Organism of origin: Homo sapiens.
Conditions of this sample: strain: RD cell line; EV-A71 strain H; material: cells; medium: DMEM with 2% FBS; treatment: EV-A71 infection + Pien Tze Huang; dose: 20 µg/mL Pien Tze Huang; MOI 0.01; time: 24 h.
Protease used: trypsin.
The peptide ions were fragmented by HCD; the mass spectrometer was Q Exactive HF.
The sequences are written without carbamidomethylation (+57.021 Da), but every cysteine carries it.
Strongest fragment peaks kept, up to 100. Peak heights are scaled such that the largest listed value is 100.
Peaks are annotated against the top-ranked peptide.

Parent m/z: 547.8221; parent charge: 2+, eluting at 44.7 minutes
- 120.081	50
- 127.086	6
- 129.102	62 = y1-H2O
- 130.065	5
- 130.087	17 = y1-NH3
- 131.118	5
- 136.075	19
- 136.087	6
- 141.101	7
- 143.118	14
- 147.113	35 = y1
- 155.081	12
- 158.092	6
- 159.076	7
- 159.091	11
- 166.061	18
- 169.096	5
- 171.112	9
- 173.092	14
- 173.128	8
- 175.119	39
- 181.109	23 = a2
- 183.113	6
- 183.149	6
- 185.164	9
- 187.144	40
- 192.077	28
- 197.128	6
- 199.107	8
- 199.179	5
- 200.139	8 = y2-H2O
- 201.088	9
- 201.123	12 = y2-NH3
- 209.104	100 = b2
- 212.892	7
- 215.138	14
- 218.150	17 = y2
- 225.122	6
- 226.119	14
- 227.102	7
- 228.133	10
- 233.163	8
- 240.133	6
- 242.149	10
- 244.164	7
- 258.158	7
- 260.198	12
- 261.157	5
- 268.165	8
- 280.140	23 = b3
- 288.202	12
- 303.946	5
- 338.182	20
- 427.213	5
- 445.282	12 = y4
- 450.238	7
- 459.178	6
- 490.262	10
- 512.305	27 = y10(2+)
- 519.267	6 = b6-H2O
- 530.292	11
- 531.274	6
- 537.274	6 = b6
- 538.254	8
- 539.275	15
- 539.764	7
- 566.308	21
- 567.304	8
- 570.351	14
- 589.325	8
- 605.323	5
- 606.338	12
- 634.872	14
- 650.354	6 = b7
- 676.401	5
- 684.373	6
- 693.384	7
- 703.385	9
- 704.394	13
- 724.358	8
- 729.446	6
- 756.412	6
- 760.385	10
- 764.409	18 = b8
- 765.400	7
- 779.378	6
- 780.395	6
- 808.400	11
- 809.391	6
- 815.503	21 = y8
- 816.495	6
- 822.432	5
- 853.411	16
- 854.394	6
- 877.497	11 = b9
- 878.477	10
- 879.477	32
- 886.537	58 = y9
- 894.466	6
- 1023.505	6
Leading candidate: AHAGSLLNLAK
Probability correct: 99%
Other possibilities: none
Mods: none
Formula: C48H83N15O14
Mass error: +4.8 ppm
Cleavages seen: 8 of 10
Precursor neutral mass: 1093.630 Da
Stretches of unproven order: G4-L6